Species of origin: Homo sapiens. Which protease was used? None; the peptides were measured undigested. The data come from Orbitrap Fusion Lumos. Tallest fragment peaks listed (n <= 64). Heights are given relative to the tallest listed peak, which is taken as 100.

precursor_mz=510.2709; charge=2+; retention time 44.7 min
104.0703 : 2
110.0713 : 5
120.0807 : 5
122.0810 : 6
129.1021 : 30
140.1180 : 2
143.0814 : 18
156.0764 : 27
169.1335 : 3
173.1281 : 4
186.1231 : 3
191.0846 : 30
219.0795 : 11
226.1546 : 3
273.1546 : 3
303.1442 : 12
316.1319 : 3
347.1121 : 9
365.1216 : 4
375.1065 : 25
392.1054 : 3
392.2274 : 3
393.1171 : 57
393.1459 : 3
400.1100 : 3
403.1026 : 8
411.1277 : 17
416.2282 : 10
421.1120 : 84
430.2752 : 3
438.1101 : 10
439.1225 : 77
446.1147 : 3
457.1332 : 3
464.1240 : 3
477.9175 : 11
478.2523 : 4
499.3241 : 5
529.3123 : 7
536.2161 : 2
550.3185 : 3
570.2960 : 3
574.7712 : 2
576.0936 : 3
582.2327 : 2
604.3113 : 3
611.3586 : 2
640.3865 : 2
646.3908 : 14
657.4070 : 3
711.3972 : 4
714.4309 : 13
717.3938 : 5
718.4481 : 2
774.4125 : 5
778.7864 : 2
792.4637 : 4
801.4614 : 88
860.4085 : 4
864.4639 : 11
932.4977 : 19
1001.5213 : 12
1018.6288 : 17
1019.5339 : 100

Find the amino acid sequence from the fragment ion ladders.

In neutral form, the 2+ precursor at m/z 510.2709 has a mass of 1018.527 Da.

With water plus a proton (19.018) as the starting point, the y ladder from the C-terminus reads:
y1 156.0764: +137.0586 = H
y2 303.1442: +147.0678 = F
y3 416.2282: +113.0840 = L/I
y4 529.3123: +113.0841 = L/I
y5 657.4070: +128.0947 = K
y6 714.4309: +57.0239 = G
y7 801.4614: +87.0305 = S
y8 932.4977: +131.0363 = M
From the final y ion to the whole peptide (MH+): 87.04 = S

b ions: N-terminus first, starting mass one proton (1.007):
b2 219.0795: +218.0722 = a gap that fits A + M(+15.99), or M + S (order open)
b? 604.3113: +385.2318 = an unread stretch
b? 717.3938: +113.0825 = L/I
b? 864.4639: +147.0701 = F
The gap from the last b ion to the whole peptide (MH+, less water) is 137.06, which corresponds to H

This spectrum was matched to SMSGKILFH, which has a computed mass of 1018.527 Da. Note that the steps do not separate L from I.

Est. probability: 0.99
Ion assignments: 156.0764 (y1 +H); 303.1442 (y2 +F); 416.2282 (y3 +L); 529.3123 (y4 +I); 657.4070 (y5 +K); 714.4309 (y6 +G); 801.4614 (y7 +S); 932.4977 (y8 +M); 219.0795 (b2 +SM); 604.3113 (b6); 717.3938 (b7 +L); 864.4639 (b8 +F); 640.3865 (y5-NH3); 392.2274 (y7-H2O++); 191.0846 (a2); 1019.5339 (prec); 273.1546 (internal SGK); 110.0713 (H immonium); 120.0807 (F immonium)